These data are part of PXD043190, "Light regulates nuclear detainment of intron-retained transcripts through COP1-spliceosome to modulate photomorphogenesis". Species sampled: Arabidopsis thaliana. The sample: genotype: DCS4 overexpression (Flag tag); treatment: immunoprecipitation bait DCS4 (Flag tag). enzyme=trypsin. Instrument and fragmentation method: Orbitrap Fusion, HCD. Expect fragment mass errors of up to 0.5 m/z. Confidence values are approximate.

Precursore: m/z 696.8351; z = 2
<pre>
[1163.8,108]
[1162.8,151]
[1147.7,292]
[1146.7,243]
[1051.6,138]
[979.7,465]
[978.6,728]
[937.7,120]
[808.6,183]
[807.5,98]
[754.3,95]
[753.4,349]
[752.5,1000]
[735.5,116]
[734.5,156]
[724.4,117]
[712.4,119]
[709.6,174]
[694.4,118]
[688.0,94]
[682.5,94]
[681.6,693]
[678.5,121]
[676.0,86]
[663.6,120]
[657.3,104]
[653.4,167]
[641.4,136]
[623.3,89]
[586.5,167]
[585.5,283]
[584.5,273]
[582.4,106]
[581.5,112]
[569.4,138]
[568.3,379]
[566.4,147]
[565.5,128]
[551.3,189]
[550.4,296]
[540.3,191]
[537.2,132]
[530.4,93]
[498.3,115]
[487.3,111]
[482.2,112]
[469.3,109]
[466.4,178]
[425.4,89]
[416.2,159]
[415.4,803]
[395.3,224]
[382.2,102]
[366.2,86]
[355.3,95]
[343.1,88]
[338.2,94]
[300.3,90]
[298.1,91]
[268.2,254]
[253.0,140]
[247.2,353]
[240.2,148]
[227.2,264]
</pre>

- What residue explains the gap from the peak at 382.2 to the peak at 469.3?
  With a residue mass of 87.0, serine (S) matches the gap of 87.1.

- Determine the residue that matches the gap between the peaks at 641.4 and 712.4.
  The spacing of 71.0 matches alanine (A), whose residue mass is 71.0.

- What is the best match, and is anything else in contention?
  HDESVIAPEPAVE
Confidence: 99%

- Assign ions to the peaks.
  y2 at 247.2, y3-H2O at 300.3, b3 at 382.2, y4 at 415.4, y4 M+1 at 416.2, b4 at 469.3, a5 at 540.3, b5-H2O at 550.4, b5 at 568.3, b5 M+1 at 569.4, y6 at 641.4, a6 at 653.4, b6 at 681.6, b6 M+1 at 682.5, precursor-H2O++ at 688.0, y7-H2O at 694.4, y7 at 712.4, b7-H2O at 734.5, b7 at 752.5, b7 M+1 at 753.4, y8-H2O at 807.5, b9 at 978.6, b9 M+1 at 979.7, b11 at 1146.7

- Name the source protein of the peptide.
  Reticulon-like protein B1 (RTNLB1, Q9SUR3), residues 7 to 19.

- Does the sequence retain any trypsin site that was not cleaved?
  No, none.

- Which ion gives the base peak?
  mz=752.5; ion=b7; description=the first 7 residues (HDESVIA), charge 1+

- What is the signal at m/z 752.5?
  That peak, m/z 752.5, is b7: the first 7 residues (HDESVIA), charge 1+.